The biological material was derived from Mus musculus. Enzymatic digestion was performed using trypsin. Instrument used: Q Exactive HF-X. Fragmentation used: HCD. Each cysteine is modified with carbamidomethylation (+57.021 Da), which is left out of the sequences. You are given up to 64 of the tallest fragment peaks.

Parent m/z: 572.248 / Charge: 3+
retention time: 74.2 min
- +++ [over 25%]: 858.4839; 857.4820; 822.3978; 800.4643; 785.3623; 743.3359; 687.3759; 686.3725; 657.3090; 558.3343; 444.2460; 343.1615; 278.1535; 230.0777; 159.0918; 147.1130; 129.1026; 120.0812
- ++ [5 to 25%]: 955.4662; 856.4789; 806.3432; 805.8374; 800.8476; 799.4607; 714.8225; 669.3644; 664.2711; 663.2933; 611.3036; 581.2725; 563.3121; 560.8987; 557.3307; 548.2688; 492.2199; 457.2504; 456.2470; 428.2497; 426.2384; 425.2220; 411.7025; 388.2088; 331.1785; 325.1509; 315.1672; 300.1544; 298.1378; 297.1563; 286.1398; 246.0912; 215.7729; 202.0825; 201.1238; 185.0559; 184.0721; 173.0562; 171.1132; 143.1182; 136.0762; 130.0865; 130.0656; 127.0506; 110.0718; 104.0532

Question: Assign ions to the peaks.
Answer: y10²⁺ (657.3090), W immonium (159.0918), y1 (147.1130), F immonium (120.0812), y1-H2O (129.1026), y12²⁺ (743.3359), y6 (822.3978), b2 (230.0777), y2 (278.1535), int(GN[+0.9840]YR) (492.2199), y1-NH3 (130.0865), a2 (202.0825), y4 (611.3036), y3 (425.2220), y13²⁺ (800.8476), M immonium (104.0532), Y immonium (136.0762), y11²⁺ (714.8225), y6²⁺ (411.7025)

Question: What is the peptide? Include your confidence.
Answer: NDGN[+0.9840]YRGDPNWFMK (99%)

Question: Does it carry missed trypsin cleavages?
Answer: 1, located after R6.